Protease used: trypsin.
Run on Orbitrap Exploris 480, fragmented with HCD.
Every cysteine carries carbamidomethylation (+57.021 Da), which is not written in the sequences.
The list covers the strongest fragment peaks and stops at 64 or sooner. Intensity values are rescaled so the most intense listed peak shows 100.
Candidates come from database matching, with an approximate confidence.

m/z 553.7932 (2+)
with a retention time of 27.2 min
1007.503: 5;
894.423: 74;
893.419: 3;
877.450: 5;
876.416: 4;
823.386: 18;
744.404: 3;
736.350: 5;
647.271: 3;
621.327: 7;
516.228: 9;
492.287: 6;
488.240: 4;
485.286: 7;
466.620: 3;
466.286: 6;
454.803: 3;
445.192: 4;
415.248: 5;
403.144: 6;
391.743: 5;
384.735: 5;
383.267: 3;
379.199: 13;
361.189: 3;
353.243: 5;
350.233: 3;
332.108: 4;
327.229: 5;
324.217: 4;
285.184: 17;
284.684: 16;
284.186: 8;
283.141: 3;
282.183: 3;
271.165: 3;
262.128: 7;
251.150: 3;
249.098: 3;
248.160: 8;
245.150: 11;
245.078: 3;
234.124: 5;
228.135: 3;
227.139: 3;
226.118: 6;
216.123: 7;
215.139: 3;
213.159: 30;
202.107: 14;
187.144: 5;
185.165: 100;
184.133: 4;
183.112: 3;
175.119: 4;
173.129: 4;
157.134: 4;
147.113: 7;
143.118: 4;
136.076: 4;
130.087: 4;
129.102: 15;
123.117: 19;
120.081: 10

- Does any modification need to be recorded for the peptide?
  The answer is no.

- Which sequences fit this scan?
  #1 VIASDELMTK	secure

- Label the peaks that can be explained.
  129.102: y1-H2O; 130.087: y1-NH3; 147.113: y1; 185.165: a2; 213.159: b2; 245.078: DE internal; 248.160: y2; 332.108: SDE internal; 361.189: y3-H2O; 379.199: y3; 403.144: ASDE internal; 445.192: SDEL internal; 492.287: y4; 621.327: y5; 736.350: y6; 823.386: y7; 876.416: y8-H2O; 894.423: y8; 1007.503: y9

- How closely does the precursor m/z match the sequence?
  The theoretical m/z is 553.7917, which gives an error of +2.7 ppm.

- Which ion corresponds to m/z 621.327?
  Peak at m/z 621.327, assigned y5: the last 5 residues (ELMTK), charge 1+.